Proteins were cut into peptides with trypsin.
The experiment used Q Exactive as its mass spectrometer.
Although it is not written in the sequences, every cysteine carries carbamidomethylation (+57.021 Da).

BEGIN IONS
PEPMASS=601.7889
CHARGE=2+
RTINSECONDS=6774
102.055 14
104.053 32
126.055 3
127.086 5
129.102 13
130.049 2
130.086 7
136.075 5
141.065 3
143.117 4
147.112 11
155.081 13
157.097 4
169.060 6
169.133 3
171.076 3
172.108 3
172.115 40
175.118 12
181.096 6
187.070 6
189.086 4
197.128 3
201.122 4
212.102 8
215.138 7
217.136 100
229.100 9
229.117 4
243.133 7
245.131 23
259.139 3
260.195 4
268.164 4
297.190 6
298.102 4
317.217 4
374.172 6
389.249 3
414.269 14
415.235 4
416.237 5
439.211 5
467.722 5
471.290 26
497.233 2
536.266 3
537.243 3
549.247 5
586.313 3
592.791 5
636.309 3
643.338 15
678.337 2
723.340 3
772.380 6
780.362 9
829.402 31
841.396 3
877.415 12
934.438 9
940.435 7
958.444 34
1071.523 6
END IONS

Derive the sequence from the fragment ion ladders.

Charge 2+ and m/z 601.7889 put the neutral mass of the precursor at 1201.563 Da.

y series (read from the C-terminus; start 19.018, water plus a proton):
y1 147.112: +128.094 = K
y2 260.195: +113.083 = L/I
y3 317.217: +57.022 = G
y4 414.269: +97.052 = P
y5 471.290: +57.021 = G
y6 586.313: +115.023 = D
y7 643.338: +57.025 = G
y8 772.380: +129.042 = E
y9 829.402: +57.022 = G
y10 958.444: +129.042 = E
y11 1071.523: +113.079 = L/I
Last y ion to MH+: 131.05 = M

b series, N-terminal residue first, counted from a proton (1.007):
b2 245.131: +244.124 = a gap, perhaps F + P, or L/I + M
b3 374.172: +129.041 = E

The assignment is MLEGEGDGPGLK, and calculation gives its mass as 1201.565 Da. The steps do not tell L from I, so the letters chosen there are not shown by the ladders.

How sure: 99%
Interpreted peaks: y1+ = 147.112, y2+ = 260.195, y3+ = 317.217, y4+ = 414.269, y5+ = 471.290, y6+ = 586.313, y7+ = 643.338, y8+ = 772.380, y9+ = 829.402, y10+ = 958.444, y11+ = 1071.523, y11++ = 536.266, b2+ = 245.131, b3+ = 374.172, y1-H2O+ = 129.102, y1-NH3+ = 130.086, y10-H2O+ = 940.435, a2+ = 217.136, internal GP-CO = 127.086, internal GP = 155.081, internal EG-H2O = 169.060, internal EG = 187.070, internal GPG = 212.102, internal LE-CO = 215.138, internal LE = 243.133, internal PGL = 268.164, imm. E = 102.055, imm. M = 104.053